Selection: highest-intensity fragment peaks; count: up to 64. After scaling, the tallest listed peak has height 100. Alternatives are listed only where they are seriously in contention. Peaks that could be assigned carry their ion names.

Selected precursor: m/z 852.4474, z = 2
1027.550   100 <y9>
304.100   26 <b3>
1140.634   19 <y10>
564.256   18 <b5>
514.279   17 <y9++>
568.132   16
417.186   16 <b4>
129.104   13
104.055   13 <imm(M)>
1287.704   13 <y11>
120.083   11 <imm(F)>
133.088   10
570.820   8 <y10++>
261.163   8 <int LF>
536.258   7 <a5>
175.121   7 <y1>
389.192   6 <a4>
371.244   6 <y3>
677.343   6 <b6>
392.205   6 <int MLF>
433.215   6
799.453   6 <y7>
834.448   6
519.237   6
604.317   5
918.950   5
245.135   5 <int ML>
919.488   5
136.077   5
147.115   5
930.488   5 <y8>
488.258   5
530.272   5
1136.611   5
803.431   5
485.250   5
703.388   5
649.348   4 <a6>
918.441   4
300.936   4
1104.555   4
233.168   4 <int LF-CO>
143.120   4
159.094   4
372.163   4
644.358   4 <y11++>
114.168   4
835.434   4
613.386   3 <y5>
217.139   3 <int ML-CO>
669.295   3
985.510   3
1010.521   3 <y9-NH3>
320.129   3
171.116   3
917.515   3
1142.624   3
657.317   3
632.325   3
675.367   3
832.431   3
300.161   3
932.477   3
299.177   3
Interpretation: GDMLFLPMGENKPVR
Confidence: 0.99
Modifications: none
Formula: C75H122N20O21S2
Precursor error: +15.7 ppm
Explained intensity: 64%
Backbone bonds with an ion: 9 of 14
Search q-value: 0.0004
Observed mass: 1702.880 Da

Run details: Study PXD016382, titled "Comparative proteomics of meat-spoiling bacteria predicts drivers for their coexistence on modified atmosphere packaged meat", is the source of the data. Sample conditions: material: bacterial cells; medium: meat simulation medium; time: exponential growth phase. Digested with trypsin. Which instrument and fragmentation? Q Exactive HF-X and HCD.